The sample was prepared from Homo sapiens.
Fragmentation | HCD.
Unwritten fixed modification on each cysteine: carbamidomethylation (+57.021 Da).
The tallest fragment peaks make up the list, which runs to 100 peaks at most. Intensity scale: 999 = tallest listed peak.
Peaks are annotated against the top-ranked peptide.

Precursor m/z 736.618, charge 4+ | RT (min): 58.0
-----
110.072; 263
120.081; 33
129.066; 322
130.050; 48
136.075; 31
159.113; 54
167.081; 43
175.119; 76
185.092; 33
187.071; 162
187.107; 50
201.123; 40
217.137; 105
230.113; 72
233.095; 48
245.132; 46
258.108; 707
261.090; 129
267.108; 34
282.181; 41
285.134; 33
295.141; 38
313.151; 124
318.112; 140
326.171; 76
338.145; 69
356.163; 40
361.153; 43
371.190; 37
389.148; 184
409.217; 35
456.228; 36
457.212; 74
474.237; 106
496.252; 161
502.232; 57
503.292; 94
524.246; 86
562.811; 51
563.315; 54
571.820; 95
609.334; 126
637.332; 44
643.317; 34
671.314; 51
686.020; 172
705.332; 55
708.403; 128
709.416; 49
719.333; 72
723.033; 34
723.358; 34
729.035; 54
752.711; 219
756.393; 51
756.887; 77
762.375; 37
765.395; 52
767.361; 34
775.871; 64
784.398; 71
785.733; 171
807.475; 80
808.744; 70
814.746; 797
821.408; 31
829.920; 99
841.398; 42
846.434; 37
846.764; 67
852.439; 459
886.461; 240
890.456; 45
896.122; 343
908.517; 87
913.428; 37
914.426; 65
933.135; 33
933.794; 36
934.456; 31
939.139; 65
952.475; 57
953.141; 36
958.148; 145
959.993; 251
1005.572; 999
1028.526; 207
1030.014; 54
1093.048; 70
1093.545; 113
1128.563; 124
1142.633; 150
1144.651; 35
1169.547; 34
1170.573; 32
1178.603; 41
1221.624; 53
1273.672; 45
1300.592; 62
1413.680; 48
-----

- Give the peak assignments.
  175.12 y1; 409.22 y3; 496.25 y4; 609.33 y5; 708.40 y6; 807.48 y7; 908.52 y8; 1005.57 y9; 503.29 y9(2+); 1142.63 y10; 571.82 y10(2+); 1273.67 y11; 765.40 y13(2+); 829.92 y14(2+); 886.46 y15(2+); 959.99 y16(2+); 1028.53 y17(2+); 686.02 y17(3+); 1093.05 y18(2+); 729.04 y18(3+); 1128.56 y19(2+); 752.71 y19(3+); 785.73 y20(3+); 1221.62 y21(2+); 814.75 y21(3+); 852.44 y22(3+); 896.12 y23(3+); 939.14 y24(3+); 958.15 y25(3+); 129.07 b2; 258.11 b3; 389.15 b4; 502.23 b5; 643.32 b12(2+); 562.81 y10-H2O(2+); 756.39 y13-H2O(2+); 756.89 y13-NH3(2+); 821.41 y14-NH3(2+); 230.11 a3; 361.15 a4; 474.24 a5; 159.11 internal-SV-CO; 187.07 internal-GE; 187.11 internal-SV; 201.12 internal-LS; 217.14 internal-ML-CO; 233.10 internal-EM-CO; 245.13 internal-ML; 261.09 internal-EM; 267.11 internal-EH; 285.13 internal-HF; 318.11 internal-GEM; 338.15 internal-AEH; 371.19 internal-LEQ; 110.07 immonium H; 120.08 immonium F; 136.08 immonium Y; 563.32 y10-H2O(2+)+i; 1093.55 y18(2+)+i

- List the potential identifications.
    AGEMLSVAEHFLEQQMHPTVVISAYR - very strong

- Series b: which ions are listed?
  b2, b3, b4, b5 and b12.

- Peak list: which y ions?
  y1, y3, y4, y5, y6, y7, y8, y9, y10, y11, y13, y14, y15, y16, y17, y18, y19, y20, y21, y22, y23, y24 and y25.